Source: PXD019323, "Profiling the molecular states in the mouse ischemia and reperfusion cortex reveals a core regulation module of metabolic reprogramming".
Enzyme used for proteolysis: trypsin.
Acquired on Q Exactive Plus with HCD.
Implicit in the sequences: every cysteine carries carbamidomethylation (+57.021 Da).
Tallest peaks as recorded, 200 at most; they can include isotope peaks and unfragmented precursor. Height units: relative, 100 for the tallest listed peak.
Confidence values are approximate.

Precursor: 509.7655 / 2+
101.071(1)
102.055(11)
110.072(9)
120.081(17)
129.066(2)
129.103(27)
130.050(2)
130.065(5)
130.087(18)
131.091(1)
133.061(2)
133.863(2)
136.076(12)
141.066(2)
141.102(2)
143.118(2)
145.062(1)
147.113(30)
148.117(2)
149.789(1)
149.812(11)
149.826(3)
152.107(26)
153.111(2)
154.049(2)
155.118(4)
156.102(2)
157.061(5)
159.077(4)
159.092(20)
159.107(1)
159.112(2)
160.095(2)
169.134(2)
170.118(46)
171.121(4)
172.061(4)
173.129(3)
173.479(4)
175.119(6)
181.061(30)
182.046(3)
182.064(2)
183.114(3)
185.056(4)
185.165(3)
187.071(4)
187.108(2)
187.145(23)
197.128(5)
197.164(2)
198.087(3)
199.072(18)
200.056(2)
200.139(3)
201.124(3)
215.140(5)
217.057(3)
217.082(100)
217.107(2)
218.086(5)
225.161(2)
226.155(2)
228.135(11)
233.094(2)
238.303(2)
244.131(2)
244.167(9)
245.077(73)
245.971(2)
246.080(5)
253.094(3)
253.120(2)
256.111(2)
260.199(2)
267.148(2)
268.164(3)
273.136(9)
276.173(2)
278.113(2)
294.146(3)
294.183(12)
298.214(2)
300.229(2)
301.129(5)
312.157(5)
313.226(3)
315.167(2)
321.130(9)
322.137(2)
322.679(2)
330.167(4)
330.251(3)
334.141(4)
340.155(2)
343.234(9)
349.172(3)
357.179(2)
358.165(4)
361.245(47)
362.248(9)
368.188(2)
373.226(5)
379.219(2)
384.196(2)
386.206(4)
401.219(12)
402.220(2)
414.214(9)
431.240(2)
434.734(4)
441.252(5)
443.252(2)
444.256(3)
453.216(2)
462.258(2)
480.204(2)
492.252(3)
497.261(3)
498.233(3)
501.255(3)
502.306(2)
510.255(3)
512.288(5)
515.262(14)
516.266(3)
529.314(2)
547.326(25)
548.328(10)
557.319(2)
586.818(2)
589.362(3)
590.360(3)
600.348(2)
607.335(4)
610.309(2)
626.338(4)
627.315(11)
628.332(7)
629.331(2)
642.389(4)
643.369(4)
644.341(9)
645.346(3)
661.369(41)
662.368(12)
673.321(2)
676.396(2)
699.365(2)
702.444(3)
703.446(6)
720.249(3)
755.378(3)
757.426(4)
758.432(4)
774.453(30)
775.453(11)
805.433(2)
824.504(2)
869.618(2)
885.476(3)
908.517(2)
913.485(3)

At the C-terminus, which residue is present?
Lysine (K).

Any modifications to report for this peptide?
Affirmative: hydroxyisobutyrylation on K6.

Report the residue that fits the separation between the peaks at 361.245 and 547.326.
Delta = 186.081; match: tryptophan (W) (residue mass 186.079).

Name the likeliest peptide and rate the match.
DELNWK[+86.0368]K (prob. 90%)

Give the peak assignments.
- 102.055: immonium E
- 129.103: y1-H2O+
- 130.087: y1-NH3+
- 131.091: y1-NH3+ isotope
- 147.113: y1+
- 148.117: y1+ isotope
- 159.092: immonium W
- 160.095: immonium W isotope
- 200.139: internal-LN-CO
- 217.082: a2+
- 218.086: a2+ isotope
- 228.135: internal-LN
- 245.077: b2+
- 246.080: b2+ isotope
- 273.136: internal-NW-CO
- 301.129: internal-NW
- 330.167: a3+
- 340.155: b3-H2O+
- 343.234: y2-H2O+
- 357.179: internal-ELN
- 358.165: b3+
- 361.245: y2+
- 362.248: y2+ isotope
- 373.226: internal-WK[+86.0368]-CO
- 379.219: y5-NH3++
- 401.219: internal-WK[+86.0368]
- 402.220: internal-WK[+86.0368] isotope
- 414.214: internal-LNW
- 501.255: precursor-NH3++
- 515.262: internal-NWK[+86.0368]
- 516.266: internal-NWK[+86.0368] isotope
- 529.314: y3-H2O+
- 547.326: y3+
- 548.328: y3+ isotope
- 644.341: y4-NH3+
- 645.346: y4-NH3+ isotope
- 661.369: y4+
- 662.368: y4+ isotope
- 757.426: y5-NH3+
- 758.432: y5-NH3+ isotope
- 774.453: y5+
- 775.453: y5+ isotope

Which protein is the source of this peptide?
Alpha-2-macroglobulin receptor-associated protein (Lrpap1, P55302), residues 92 to 98.

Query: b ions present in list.
b2 and b3.

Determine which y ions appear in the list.
y1, y2, y3, y4 and y5.